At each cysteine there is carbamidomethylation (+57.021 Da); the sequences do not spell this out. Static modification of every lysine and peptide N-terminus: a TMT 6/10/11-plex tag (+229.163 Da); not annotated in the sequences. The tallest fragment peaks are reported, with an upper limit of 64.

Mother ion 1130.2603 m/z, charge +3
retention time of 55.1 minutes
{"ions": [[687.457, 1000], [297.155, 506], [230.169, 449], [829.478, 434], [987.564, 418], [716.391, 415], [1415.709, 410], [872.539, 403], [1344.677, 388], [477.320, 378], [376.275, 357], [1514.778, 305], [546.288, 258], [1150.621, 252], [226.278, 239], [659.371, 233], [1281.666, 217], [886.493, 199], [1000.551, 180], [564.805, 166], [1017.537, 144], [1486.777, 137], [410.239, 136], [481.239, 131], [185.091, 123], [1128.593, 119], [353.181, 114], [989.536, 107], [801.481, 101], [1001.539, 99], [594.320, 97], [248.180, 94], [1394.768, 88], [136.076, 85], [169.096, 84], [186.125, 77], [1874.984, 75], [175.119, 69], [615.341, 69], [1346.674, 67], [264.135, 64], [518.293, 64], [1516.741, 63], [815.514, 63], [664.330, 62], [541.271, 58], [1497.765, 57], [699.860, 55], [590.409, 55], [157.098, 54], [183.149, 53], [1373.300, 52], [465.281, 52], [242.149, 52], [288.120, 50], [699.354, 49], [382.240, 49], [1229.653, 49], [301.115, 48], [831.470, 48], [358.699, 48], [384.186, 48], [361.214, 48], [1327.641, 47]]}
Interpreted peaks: y1 +K at 376.275 | y2 +T at 477.320 | y3 +I at 590.409 | y4 +P at 687.457 | y5 +Q at 815.514 | y6 +G at 872.539 | y7 +N[Deamidated] at 987.564 | y8 +Y at 1150.621 | y9 +M at 1281.666 | y10 +I at 1394.768 | y15 at 1874.984 | b1 +M at 361.214 | b3 +GQ at 546.288 | b4 +L at 659.371 | b5 +G at 716.391 | b6 +L at 829.478 | b7 +G at 886.493 | b8 +N at 1000.551 | b9 +Q at 1128.593 | b10 +T at 1229.653 | b11 +D at 1344.677 | b12 +A at 1415.709 | b13 +V at 1514.778 | b11-NH3 at 1327.641 | b13-NH3 at 1497.765 | a3 at 518.293 | a6 at 801.481 | a13 at 1486.777 | internal PS-CO at 157.098 | internal PA at 169.096 | internal PS at 185.091 | internal QL at 242.149 | internal TDA at 288.120 | internal PAQ at 297.155 | internal N[Deamidated]GQ at 301.115 | internal PSPA at 353.181 | internal SPAQ at 384.186 | internal PAQI at 410.239 | internal PSPAQ at 481.239 | internal PSPAQI at 594.320 | immonium Y at 136.076 | intact tag at 230.169
Best candidate: MGQLGLGNQTDAVPSPAQIMYN[Deamidated]GQPITK, 99%
Modifications: deamidation on N22; Chemical formula: C142[13C]8H244N36[15N]2O46S2; Theoretical neutral mass: 3387.7572 Da; Precursor error: +0.5 ppm; Organism: Homo sapiens; Neutral mass: 3387.759 Da

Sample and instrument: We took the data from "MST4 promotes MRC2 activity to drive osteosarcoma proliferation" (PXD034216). In terms of species, the sample is from Homo sapiens. Experimental condition: strain: SaOS-2; material: osteosarcoma cells; tmt mix: MST4 overexpression and empty vector control, three replicates each. The digesting enzyme was trypsin. Setup: Orbitrap Fusion, HCD.